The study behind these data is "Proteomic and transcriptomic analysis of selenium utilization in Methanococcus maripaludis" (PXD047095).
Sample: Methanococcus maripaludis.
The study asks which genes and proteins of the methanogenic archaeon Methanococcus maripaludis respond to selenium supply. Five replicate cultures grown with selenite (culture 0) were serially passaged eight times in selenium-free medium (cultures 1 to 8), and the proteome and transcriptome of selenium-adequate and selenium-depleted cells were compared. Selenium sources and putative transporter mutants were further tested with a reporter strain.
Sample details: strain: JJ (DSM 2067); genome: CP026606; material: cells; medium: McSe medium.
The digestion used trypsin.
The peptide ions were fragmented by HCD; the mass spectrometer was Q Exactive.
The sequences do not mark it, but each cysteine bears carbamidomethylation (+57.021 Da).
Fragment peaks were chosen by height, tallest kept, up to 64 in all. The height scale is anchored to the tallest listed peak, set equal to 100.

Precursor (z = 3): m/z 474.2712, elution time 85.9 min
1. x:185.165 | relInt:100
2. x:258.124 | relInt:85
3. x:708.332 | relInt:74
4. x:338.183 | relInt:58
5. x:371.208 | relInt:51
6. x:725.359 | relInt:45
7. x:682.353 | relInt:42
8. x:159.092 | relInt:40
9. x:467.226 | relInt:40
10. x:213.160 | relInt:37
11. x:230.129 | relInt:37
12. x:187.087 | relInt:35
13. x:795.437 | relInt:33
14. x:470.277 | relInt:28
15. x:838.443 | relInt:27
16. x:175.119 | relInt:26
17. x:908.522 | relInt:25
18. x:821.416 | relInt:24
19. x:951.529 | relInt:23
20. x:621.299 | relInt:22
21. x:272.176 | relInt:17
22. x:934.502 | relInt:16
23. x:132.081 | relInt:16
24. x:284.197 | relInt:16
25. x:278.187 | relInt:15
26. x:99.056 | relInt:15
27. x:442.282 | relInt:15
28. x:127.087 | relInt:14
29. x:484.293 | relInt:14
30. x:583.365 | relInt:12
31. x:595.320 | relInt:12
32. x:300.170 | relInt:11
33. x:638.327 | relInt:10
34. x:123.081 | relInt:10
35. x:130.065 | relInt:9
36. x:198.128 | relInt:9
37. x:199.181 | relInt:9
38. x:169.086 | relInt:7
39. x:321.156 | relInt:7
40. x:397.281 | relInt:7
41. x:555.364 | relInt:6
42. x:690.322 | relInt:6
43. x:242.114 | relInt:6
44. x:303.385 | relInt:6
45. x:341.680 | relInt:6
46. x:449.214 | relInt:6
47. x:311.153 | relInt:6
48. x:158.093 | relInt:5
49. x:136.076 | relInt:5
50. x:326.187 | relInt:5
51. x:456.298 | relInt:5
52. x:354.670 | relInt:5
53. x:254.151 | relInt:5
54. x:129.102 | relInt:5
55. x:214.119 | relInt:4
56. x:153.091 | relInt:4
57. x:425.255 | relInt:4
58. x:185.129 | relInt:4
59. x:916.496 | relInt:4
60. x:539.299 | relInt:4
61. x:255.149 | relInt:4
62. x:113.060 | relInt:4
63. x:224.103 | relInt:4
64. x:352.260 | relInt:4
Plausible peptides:
  VIAWLLSK[Carbamyl]EYR (strong, 90%)
Modifications: carbamylation on K8
Elemental formula: C67H105N17O17
Calculated mass: 1419.7874 Da
Intensity explained: 72%
Bond coverage: 9 of 10
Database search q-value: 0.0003
Observed mass: 1419.792 Da
Residues whose order the peaks leave open: V1-I2
Fragment annotation:
  175.12 y1
  338.18 y2
  467.23 y3
  638.33 y4
  725.36 y5
  838.44 y6
  951.53 y7
  213.16 b2
  284.20 b3
  470.28 b4
  583.37 b5
  158.09 y1-NH3
  321.16 y2-NH3
  449.21 y3-H2O
  621.30 y4-NH3
  311.15 y4-NH3++
  708.33 y5-NH3
  354.67 y5-NH3++
  821.42 y6-NH3
  934.50 y7-NH3
  185.17 a2
  442.28 a4
  555.36 a5
  185.13 IA internal
  230.13 AW-CO internal
  258.12 AW internal
  272.18 WL-CO internal
  300.17 WL internal
  371.21 IAW internal
  484.29 IAWL internal
  136.08 immonium Y
  159.09 immonium W